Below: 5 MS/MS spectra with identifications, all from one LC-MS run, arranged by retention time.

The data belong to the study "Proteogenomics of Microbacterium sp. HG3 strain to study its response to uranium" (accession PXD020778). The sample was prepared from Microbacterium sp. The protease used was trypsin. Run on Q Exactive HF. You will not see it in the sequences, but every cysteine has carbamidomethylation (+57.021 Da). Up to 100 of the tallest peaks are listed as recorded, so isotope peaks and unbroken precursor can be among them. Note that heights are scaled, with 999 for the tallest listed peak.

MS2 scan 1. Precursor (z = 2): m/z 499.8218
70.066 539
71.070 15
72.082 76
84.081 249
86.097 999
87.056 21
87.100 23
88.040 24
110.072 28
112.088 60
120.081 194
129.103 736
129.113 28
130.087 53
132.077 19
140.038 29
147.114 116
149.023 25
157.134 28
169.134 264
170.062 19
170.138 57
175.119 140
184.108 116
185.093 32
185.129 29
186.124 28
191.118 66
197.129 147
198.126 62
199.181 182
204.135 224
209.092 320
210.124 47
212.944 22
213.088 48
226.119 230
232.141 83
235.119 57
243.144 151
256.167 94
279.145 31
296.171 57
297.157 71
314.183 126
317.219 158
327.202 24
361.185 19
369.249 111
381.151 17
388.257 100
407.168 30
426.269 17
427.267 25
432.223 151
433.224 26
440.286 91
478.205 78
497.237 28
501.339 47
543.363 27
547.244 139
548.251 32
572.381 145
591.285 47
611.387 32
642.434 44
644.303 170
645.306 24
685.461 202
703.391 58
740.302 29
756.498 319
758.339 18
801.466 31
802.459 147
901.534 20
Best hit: NKALAIALGK
Assignment confidence: 0.99
Competing matches: -
Error: +0.6 ppm
Bond coverage: 7 of 9
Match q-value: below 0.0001
Fragment ions: 147.11: y1; 204.14: y2; 317.22: y3; 388.26: y4; 572.38: y6; 685.46: y7; 756.50: y8; 243.14: b2; 314.18: b3; 427.27: b4; 611.39: b6; 129.10: y1-H2O; 130.09: y1-NH3; 186.12: y2-H2O; 226.12: b2-NH3; 296.17: b3-H2O; 297.16: b3-NH3; 87.06: a1; 256.17: ALA internal; 369.25: ALAI internal; 84.08: immonium K-NH3; 86.10: immonium L/I; 87.10: immonium L/I M+1

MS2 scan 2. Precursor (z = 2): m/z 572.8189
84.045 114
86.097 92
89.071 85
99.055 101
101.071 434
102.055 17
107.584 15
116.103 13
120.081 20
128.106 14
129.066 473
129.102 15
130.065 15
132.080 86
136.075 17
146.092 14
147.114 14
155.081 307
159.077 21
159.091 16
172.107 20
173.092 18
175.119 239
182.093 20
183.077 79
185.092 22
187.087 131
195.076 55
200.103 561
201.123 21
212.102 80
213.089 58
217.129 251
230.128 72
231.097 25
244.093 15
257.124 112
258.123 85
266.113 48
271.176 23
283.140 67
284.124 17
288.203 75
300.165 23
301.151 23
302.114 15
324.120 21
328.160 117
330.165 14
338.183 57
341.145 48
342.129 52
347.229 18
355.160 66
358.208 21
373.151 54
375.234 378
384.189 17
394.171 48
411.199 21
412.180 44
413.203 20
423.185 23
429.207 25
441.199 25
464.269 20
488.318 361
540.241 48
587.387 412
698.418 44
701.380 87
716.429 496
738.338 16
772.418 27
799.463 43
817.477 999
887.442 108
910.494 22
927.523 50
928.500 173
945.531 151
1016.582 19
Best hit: AGAQTEVLSIR
Assignment confidence: 0.99
Competing matches: -
Error: -1.3 ppm
Bond coverage: 9 of 10
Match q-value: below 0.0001
Fragment ions: 175.12: y1; 288.20: y2; 375.23: y3; 488.32: y4; 587.39: y5; 716.43: y6; 817.48: y7; 945.53: y8; 129.07: b2; 200.10: b3; 328.16: b4; 429.21: b5; 271.18: y2-NH3; 358.21: y3-NH3; 698.42: y6-H2O; 799.46: y7-H2O; 927.52: y8-H2O; 928.50: y8-NH3; 464.27: y8-H2O++; 182.09: b3-H2O; 411.20: b5-H2O; 412.18: b5-NH3; 540.24: b6-H2O; 101.07: a2; 172.11: a3; 300.17: a4; 201.12: LS internal; 231.10: TE internal; 257.12: GAQ internal; 283.14: AQT-H2O internal; 301.15: AQT internal; 330.17: TEV internal; 84.05: immonium E-H2O; 86.10: immonium L/I; 102.06: immonium E

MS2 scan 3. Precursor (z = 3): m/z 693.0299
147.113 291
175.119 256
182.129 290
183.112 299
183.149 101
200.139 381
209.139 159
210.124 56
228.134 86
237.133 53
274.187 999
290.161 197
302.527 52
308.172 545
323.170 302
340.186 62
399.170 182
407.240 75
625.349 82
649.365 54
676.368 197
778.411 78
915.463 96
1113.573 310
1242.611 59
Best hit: GLHVFAPIEPTHEFLDVR
Assignment confidence: 0.90
Competing matches: -
Error: -5.5 ppm
Bond coverage: 10 of 17
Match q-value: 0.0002
Fragment ions: 175.12: y1; 274.19: y2; 649.37: y5; 778.41: y6; 915.46: y7; 1113.57: y9; 1242.61: y10; 308.17: b3; 407.24: b4; 625.35: b6; 290.16: b3-H2O; 209.14: HV-CO internal; 237.13: HV internal; 340.19: PIE internal

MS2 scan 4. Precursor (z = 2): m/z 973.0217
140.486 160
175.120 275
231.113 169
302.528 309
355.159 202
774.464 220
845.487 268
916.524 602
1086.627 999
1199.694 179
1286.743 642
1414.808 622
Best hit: STDAGVQSLGLAATIQGISR
Assignment confidence: 0.90
Competing matches: -
Error: +0.6 ppm
Bond coverage: 6 of 19
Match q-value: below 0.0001
Fragment ions: 175.12: y1; 845.49: y8; 916.52: y9; 1086.63: y11; 1286.74: y13; 1414.81: y14

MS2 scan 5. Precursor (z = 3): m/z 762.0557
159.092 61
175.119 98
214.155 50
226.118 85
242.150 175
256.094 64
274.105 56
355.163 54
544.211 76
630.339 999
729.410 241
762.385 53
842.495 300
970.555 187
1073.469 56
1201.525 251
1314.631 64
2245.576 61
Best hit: DGTVWVHDYQLQLVPQMVR
Assignment confidence: 0.90
Competing matches: -
Error: -0.8 ppm
Bond coverage: 8 of 18
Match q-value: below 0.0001
Fragment ions: 175.12: y1; 630.34: y5; 729.41: y6; 842.50: y7; 970.56: y8; 274.11: b3; 1073.47: b9; 1201.53: b10; 1314.63: b11; 256.09: b3-H2O; 355.16: b4-H2O; 214.16: QL-CO internal; 226.12: PQ internal; 242.15: QL internal; 159.09: immonium W